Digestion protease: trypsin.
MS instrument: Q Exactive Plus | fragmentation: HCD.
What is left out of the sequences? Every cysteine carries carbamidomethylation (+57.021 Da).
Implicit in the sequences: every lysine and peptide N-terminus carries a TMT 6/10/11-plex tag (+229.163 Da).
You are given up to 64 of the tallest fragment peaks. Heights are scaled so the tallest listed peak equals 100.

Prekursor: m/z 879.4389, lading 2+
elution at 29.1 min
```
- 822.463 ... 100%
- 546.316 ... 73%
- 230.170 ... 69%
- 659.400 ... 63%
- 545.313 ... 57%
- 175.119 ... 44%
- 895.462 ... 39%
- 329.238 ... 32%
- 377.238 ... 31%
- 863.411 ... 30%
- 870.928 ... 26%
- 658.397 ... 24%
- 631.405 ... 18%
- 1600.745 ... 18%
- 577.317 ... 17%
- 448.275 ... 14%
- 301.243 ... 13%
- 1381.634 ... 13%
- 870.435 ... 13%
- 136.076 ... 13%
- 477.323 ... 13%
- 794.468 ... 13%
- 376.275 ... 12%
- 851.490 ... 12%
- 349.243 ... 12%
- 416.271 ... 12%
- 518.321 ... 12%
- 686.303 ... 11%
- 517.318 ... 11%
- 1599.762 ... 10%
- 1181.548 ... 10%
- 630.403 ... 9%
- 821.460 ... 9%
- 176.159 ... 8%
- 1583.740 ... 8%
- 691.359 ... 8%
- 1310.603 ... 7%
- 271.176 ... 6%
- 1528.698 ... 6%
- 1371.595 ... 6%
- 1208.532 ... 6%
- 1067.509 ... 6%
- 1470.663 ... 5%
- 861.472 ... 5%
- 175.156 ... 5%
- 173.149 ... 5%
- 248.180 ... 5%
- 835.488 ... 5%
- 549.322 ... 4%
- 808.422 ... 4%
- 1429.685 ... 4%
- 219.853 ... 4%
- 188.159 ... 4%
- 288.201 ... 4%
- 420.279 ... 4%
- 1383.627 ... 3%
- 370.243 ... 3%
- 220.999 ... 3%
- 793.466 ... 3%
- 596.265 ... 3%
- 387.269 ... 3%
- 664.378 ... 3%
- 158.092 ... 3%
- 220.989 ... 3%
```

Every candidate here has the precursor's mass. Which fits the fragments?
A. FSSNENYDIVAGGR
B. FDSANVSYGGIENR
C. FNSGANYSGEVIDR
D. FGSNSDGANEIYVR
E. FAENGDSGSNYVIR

E. Looking at matched b and y ions, we get 4 for A, 4 for B, 4 for C, 5 for D and 19 for E.

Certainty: 99%
Fragment assignments:
- 136.076: imm. Y
- 158.092: y1-NH3
- 175.119: y1
- 230.170: intact tag
- 271.176: y2-NH3
- 288.201: y2
- 349.243: a1
- 370.243: y3-NH3
- 377.238: b1
- 387.269: y3
- 420.279: a2
- 448.275: b2
- 549.322: a3
- 577.317: b3
- 664.378: y5
- 691.359: b4
- 808.422: y7
- 863.411: b6
- 870.435: p-H2O++
- 870.928: p-NH3++
- 895.462: y8
- 1067.509: y10
- 1181.548: y11
- 1208.532: b10
- 1310.603: y12
- 1371.595: b11
- 1381.634: y13
- 1470.663: b12
- 1583.740: b13